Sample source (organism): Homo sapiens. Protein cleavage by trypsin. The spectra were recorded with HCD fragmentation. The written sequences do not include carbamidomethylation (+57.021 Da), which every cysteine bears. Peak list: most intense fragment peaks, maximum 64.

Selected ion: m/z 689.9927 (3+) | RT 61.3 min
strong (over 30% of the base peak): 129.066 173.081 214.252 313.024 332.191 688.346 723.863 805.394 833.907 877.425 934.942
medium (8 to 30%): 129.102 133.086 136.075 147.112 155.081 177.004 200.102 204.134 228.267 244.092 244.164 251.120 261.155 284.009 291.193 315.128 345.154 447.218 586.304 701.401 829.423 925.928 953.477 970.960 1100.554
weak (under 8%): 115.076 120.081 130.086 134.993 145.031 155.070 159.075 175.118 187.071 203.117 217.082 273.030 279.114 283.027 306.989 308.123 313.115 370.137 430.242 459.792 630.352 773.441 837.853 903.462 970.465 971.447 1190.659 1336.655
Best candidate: AGADSGYAGFWRPWVDAGGK
Match confidence: 99%
Mods: none; Molecular formula: C95H130N26O27; Theoretical neutral mass: 2066.9599 Da; Error: -1.7 ppm; Explained intensity: 61%; Neutral mass: 2066.956 Da
Explained peaks: 120.08 immonium F, 129.07 b2+, 129.10 y1-H2O+, 130.09 y1-NH3+, 136.08 immonium Y, 147.11 y1+, 159.08 int. AD-CO, 187.07 int. AD, 200.10 b3+, 204.13 y2+, 244.09 int. GAD, 261.16 y3+, 308.12 int. SGY, 315.13 b4+, 332.19 y4+, 447.22 y5+, 586.30 y10++, 688.35 y12++, 723.86 y13++, 805.39 y14++, 829.42 y8+, 833.91 y15++, 877.43 y16++, 925.93 y17-H2O++, 934.94 y17++, 970.47 y18++